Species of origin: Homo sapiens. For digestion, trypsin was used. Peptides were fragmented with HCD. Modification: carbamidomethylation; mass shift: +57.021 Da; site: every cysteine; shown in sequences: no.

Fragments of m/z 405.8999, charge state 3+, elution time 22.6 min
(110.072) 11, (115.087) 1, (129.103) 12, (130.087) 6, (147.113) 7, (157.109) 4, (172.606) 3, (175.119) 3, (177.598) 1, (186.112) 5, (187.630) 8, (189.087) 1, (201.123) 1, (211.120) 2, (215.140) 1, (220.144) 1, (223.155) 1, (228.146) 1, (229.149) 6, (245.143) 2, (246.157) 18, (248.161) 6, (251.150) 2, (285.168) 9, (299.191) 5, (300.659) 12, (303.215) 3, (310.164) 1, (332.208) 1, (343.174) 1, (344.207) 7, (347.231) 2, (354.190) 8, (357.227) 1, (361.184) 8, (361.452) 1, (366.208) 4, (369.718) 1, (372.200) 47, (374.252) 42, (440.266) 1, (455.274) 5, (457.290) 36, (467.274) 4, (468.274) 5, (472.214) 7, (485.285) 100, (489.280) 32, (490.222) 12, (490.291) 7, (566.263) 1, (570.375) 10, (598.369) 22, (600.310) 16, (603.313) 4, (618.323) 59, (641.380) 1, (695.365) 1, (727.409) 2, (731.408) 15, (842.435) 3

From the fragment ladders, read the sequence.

The 3+ precursor ion, m/z 405.8999, has neutral mass 1214.678 Da.

y series, C-terminal end first, starting from the mass of water plus a proton (19.018):
y1 147.113: +128.095 = K
y2 303.215: +156.102 = R
y3 374.252: +71.037 = A
y4 489.280: +115.028 = D
y5 618.323: +129.043 = E
y6 731.408: +113.085 = L/I
Taking the last y ion from MH+ leaves 484.28 = a stretch that the mass alone does not identify

Stepping through the b ions from the N-terminus, beginning from a proton (1.007):
b2 285.168: +284.161 = maybe Q + R; order not shown
b3 372.200: +87.032 = S
b4 485.285: +113.085 = L/I
b5 598.369: +113.084 = L/I
b6 727.409: +129.040 = E
b7 842.435: +115.026 = D
The gap from the last b ion to the whole peptide (MH+, less water) is 355.24, which corresponds to a stretch that the mass alone does not identify

Sequence with mass gaps: <284.161>SLLEDARK. L stands for leucine or isoleucine, which have the same mass.

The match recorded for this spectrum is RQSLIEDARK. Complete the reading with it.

Gap 284.161 -> RQ (284.160)
Peptide mass: 1214.673 Da (calculated).

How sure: firm, 99%
Ions assigned: b4 = 485.285 | y5 = 618.323 | b3 = 372.200 | y3 = 374.252 | a4 = 457.290 | y4 = 489.280 | b5 = 598.369 | y5-H2O = 600.310 | y6 = 731.408 | y1-H2O = 129.103 | y5-H2O++ = 300.659 | a5 = 570.375 | b2 = 285.168 | y3++ = 187.630 | b3-H2O = 354.190 | a3 = 344.207 | int. EDAR = 472.214 | y1 = 147.113 | y1-NH3 = 130.087 | b4-H2O = 467.274 | y6++ = 366.208 | y2 = 303.215 | b7 = 842.435 | b6 = 727.409 | y4++ = 245.143 | b3-H2O++ = 177.598 | int. DAR = 343.174 | int. AR = 228.146 | y3-NH3 = 357.227 | int. SL = 201.123